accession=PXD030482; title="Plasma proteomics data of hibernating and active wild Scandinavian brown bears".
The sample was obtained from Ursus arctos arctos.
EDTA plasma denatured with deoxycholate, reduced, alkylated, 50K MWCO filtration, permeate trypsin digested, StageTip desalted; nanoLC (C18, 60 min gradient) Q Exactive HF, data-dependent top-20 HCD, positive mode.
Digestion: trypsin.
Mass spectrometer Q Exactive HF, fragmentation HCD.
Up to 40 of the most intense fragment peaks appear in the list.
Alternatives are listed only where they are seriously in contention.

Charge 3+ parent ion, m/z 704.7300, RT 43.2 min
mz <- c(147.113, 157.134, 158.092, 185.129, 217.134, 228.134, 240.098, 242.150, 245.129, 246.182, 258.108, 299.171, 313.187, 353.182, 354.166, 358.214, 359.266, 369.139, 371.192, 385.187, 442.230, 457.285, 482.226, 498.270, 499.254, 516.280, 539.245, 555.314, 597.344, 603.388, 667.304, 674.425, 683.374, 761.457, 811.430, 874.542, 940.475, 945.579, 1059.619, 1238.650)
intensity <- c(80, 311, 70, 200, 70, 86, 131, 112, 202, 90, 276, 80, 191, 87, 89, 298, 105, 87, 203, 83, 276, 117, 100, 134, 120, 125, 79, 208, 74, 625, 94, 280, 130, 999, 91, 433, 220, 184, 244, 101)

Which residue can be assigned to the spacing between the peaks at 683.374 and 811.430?
Here the gap is 128.056, a match for glutamine (Q) with its residue mass of 128.059.

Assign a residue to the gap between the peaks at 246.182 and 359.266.
Observed 113.084, residue mass 113.084, matched to leucine or isoleucine (L/I).

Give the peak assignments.
y1 +K 147.113
y2 +V 246.182
y3 +L 359.266
y5 +PF 603.388
y6 +A 674.425
y7 +S 761.457
y8 +L 874.542
y9 +A 945.579
y10 +N 1059.619
b2 +AL 185.129
b3 +Q 313.187
b4 +E 442.230
b5 +L 555.314
b6 +Q 683.374
b7 +Q 811.430
b8 +E 940.475
b11 +LNA 1238.650
a2 157.134
internal PF-CO 217.134
internal LN 228.134
internal QE-H2O 240.098
internal LQ 242.150
internal PF 245.129
internal QE 258.108
internal LNA 299.171
internal LQE-H2O 353.182
internal PFL 358.214
internal LQE 371.192
internal PFLV 457.285
internal QELQ 499.254

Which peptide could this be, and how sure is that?
ALQELQQELNALSAPFLVK
Estimated probability: 0.99